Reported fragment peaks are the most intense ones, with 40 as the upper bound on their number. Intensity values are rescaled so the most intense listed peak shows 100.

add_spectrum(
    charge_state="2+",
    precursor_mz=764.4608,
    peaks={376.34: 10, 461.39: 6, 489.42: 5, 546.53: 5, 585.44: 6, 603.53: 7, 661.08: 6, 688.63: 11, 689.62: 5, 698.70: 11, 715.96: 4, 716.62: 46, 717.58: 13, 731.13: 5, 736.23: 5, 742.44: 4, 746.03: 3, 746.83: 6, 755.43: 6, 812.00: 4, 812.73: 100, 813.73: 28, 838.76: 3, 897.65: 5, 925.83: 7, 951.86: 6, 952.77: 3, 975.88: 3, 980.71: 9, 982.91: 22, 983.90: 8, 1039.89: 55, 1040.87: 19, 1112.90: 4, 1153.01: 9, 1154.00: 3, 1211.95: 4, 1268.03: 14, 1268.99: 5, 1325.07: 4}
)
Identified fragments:
y(8)	812.73
y(9) +I	925.83
y(10) +G	982.91
y(11) +G	1039.89
y(12) +I	1153.01
y(13) +D	1268.03
b(3) +IFD	376.34
b(4) +I	489.42
b(5) +G	546.53
b(6) +G	603.53
b(7) +I	716.62
b(11)	1112.90
b(12) +V	1211.95
b(13) +L	1325.07
b(6)-H2O	585.44
a(4)	461.39
a(7)	688.63
y(7)-NH3 or b(7)-H2O	698.70
b(7) 13C	717.58
y(10) 13C	983.90
y(11) 13C	1040.87
y(12) 13C	1154.00
y(13) 13C	1268.99
Sequence: IFDIGGIPSLVVLGK (0.99)
Chemical formula: C73H122N16O19
Error: -0.1 ppm
Matched intensity: 78%
Observed mass: 1526.907 Da

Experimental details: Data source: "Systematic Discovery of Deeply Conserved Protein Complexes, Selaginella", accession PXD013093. Sample: Selaginella moellendorffii. The sample: run type: fraction series; material: green tissue; extract: native protein extract, size exclusion chromatography; fraction: SEC fraction 26. The digestion used trypsin. These spectra were measured on Orbitrap Fusion Lumos. Low-resolution MS/MS; allow 0.5 m/z on fragment masses.